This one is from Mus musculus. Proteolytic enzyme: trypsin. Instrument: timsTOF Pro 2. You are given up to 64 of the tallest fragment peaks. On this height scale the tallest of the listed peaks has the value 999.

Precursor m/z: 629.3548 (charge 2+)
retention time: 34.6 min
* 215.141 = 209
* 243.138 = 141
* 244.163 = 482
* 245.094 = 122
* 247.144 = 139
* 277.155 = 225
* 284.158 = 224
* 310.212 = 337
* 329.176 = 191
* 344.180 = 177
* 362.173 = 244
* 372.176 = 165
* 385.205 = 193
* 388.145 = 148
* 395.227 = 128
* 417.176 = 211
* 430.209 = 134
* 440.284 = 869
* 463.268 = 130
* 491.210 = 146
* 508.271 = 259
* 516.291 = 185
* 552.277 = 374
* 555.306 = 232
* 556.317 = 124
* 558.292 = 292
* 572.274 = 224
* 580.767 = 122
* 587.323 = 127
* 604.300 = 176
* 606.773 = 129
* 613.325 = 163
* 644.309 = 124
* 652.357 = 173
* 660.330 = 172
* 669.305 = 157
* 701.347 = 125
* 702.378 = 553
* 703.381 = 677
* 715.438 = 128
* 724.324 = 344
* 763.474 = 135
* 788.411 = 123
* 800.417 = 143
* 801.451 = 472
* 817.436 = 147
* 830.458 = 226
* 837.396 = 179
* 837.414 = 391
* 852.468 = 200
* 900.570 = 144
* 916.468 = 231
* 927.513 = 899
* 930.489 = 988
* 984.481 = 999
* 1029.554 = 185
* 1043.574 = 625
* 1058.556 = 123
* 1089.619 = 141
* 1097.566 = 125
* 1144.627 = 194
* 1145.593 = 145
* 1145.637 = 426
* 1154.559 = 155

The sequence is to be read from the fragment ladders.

The uncharged mass of the precursor at m/z 629.3548 (2+) is 1256.695 Da.

Here is the y series, read from the C-terminus and starting from water plus a proton (19.018):
y2 244.163: +225.145 = a gap (could be K + P, in either order)
y4 440.284: +196.121 = a gap (could be P + V, in either order)
y5 555.306: +115.022 = D
y6 702.378: +147.072 = F
y7 801.451: +99.073 = V
y8 930.489: +129.038 = E
y9 1043.574: +113.085 = L/I
y10 1144.627: +101.053 = T
Beyond the last y ion, up to the whole peptide (MH+): 113.08 = L/I

Partial sequence: LTLEVFD[196.121][225.145]. Each L may be isoleucine.

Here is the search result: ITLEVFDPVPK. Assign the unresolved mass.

196.121 Da is PV, whose residues add up to 196.121.
225.145 Da is PK, whose residues add up to 225.148.
Calculated mass 1256.702 Da; observed 1256.695 Da.

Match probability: 99%
Fragment assignments: 215.141 is b2; 244.163 is y2; 310.212 is b3-H2O; 344.180 is TLE internal; 440.284 is y4; 491.210 is EVFD internal; 555.306 is y5; 702.378 is y6; 800.417 is b7-H2O; 801.451 is y7; 930.489 is y8; 1043.574 is y9; 1144.627 is y10